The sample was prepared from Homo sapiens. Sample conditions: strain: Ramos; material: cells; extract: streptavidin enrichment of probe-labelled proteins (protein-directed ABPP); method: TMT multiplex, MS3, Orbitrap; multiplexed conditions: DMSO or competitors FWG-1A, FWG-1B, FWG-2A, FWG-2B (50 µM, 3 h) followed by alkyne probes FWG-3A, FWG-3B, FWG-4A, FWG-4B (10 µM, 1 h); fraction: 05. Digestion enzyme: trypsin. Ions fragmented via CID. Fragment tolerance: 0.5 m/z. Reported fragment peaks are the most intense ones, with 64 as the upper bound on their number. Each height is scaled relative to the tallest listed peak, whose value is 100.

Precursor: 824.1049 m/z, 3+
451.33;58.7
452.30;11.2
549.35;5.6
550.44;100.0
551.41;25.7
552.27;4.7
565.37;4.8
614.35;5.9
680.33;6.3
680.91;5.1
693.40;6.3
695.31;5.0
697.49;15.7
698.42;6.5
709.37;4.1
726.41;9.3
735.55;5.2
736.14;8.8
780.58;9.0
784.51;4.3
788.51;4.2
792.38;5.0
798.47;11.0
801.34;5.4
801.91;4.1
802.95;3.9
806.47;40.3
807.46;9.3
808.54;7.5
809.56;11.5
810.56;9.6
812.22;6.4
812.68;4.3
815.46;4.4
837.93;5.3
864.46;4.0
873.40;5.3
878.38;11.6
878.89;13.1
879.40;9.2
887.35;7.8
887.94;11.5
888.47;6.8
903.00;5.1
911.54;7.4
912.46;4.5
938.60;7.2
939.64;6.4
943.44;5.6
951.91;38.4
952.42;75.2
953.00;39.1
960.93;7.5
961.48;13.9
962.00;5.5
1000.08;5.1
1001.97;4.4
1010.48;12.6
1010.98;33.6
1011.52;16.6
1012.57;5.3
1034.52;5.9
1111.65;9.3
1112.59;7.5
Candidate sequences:
#1 EILVGDVGQTVDDPYATFVK[TMTpro] (strong, 90%)
Modified residues: a TMTpro tag on K20 | Molecular formula: C106[13C]7H177N23[15N]2O36 | Monoisotopic mass: 2469.2964 Da | Protein's organism: Homo sapiens | Residues the ladder does not order: E1-V7, G8-Q9, T10-V11, D12-A16
Fragment ions:
451.33: y1
452.30: y1 isotope
550.44: y2
551.41: y2 isotope
697.49: y3
726.41: b7
780.58: y11++
798.47: y4
878.38: b17-H2O++
911.54: b9
912.46: b9 isotope
951.91: b18-H2O++
1010.98: b19++
1111.65: b11
1112.59: b11 isotope